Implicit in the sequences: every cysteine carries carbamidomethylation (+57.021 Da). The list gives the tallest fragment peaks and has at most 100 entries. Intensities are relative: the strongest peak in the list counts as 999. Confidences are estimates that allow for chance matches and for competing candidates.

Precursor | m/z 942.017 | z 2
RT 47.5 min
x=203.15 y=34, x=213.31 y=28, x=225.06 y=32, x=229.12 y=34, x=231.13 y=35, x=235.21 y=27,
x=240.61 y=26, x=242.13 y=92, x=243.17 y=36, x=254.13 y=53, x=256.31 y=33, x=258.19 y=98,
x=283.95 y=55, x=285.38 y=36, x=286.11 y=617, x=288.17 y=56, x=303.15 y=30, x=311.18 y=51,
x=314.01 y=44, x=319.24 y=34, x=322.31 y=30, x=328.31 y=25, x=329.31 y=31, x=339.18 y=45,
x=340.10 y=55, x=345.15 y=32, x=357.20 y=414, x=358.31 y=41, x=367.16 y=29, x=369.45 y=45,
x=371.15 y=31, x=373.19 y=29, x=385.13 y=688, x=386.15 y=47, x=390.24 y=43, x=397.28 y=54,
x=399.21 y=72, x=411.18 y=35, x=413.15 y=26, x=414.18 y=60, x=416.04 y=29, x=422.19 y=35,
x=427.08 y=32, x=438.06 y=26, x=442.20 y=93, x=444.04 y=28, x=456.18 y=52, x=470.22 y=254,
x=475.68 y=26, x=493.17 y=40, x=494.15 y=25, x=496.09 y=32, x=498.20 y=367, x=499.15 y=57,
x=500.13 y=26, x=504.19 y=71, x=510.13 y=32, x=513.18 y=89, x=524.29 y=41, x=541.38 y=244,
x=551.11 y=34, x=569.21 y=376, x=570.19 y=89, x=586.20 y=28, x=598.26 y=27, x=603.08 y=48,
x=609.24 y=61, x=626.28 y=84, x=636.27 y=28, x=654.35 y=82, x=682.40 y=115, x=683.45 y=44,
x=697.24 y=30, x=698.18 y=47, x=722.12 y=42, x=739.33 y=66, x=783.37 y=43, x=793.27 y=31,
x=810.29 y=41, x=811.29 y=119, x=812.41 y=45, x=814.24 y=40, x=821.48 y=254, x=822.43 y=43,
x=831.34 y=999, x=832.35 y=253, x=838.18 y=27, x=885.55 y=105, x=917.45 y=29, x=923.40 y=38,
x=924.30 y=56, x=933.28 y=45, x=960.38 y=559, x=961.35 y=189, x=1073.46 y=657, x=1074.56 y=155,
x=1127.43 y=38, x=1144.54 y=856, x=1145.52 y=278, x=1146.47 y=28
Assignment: LKPGMVLAIEPMVNAGSR - 98%
Mods: none; Calculated monoisotopic mass: 1882.0169 Da; Matched intensity: 46%; Cleavages seen: 12 of 17; Residues whose order the peaks leave open: G4-V6, P11-V13, S17-R18
Ions assigned:
225.06 → b(2)-NH3
242.13 → b(2)
311.18 → a(3)
319.24 → y(3)
339.18 → b(3)
390.24 → y(4)
504.19 → y(5)
510.13 → b(5)-NH3
586.20 → y(6)-NH3
609.24 → b(6)-NH3
626.28 → b(6)
739.33 → b(7)
811.29 → b(16)++
821.48 → y(16)++
831.34 → y(8)
832.35 → y(8) isotope
885.55 → y(17)++
960.38 → y(9)
961.35 → y(9) isotope
1073.46 → y(10)
1074.56 → y(10) isotope
1144.54 → y(11)
1145.52 → y(11) isotope

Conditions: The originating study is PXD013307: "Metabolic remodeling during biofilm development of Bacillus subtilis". This sample is of Bacillus subtilis subsp. subtilis NCIB 3610 = ATCC 6051 = DSM 10 origin. Sample details: strain: NCIB 3610; material: pellicle biofilm cells; time: 32 h. Proteins were digested with trypsin. The peptide ions were fragmented by HCD. MS2 resolution: low (0.5 m/z tolerance).